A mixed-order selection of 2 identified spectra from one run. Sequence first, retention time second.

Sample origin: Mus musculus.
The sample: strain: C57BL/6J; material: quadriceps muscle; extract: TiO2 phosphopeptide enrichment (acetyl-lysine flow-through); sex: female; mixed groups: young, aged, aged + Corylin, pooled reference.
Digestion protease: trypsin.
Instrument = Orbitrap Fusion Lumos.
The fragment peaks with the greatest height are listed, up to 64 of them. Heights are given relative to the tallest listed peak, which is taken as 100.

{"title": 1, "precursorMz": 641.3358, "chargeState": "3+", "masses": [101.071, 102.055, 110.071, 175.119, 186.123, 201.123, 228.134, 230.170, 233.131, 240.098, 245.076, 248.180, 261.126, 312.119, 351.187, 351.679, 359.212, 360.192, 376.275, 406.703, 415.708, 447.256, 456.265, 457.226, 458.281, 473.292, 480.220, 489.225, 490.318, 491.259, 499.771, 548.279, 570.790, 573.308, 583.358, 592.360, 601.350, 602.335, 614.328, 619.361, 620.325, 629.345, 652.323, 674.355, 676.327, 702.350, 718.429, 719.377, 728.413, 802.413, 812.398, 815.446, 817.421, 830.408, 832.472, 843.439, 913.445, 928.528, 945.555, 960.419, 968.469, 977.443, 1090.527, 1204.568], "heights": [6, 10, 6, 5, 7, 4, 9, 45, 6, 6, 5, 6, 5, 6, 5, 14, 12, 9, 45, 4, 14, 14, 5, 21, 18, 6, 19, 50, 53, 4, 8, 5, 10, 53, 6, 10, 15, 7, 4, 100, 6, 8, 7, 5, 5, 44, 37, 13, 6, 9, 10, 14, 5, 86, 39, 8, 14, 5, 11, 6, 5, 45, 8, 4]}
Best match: [TMT6plex]-EVDEQM[Oxidation]LNVQ[Deamidated]NK[TMT6plex]
ID confidence: 0.99
Interpreted peaks:
Imm-Q	101.071
Imm-E	102.055
int(LN)	228.134
intact tag	230.170
int(M[Oxidation]L-28)	233.131
int(DE)	245.076
int(M[Oxidation]L)	261.126
b(1)	359.212
y(1)	376.275
b(2)	458.281
y(2)-17	473.292
y(2)	490.318
b(3)	573.308
y(3)-18	601.350
y(3)-17	602.335
y(3)	619.361
a(4)	674.355
b(4)	702.350
y(4)	718.429
a(5)	802.413
b(5)-18	812.398
y(5)-17	815.446
b(5)	830.408
y(5)	832.472
b(6)-64	913.445
y(6)-17	928.528
y(6)	945.555
b(6)-17	960.419
b(6)	977.443
b(7)	1090.527
b(8)	1204.568
tR = 41.7 min

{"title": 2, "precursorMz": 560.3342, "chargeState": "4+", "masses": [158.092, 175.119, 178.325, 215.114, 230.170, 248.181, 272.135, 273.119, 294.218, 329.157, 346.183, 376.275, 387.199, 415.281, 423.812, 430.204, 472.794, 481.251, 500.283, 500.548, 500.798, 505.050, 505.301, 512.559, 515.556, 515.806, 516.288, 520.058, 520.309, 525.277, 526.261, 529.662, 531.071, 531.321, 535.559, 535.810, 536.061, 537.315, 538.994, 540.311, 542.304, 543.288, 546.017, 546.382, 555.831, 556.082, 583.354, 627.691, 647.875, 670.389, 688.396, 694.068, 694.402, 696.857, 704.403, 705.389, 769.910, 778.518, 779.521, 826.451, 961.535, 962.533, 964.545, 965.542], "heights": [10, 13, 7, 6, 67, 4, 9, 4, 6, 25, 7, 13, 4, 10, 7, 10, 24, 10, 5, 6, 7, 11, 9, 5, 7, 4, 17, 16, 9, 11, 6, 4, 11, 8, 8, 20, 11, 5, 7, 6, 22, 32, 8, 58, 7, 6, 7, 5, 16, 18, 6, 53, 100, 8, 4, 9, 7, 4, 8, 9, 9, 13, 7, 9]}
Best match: [TMT6plex]-K[TMT6plex]LEDECSELK[TMT6plex]K[TMT6plex]
ID confidence: 0.99
Interpreted peaks:
intact tag	230.170
b(1)^2	294.218
y(1)	376.275
b(3)^2	415.281
y(3)^2	423.812
b(4)^2	472.794
b(5)^2	537.315
precursor-18^4	555.831
precursor-17^4	556.082
y(6)^2	583.354
y(7)^2	647.875
b(8)^2	696.857
y(8)^2	705.389
y(9)^2	769.910
y(10)^2	826.451
tR = 45.7 min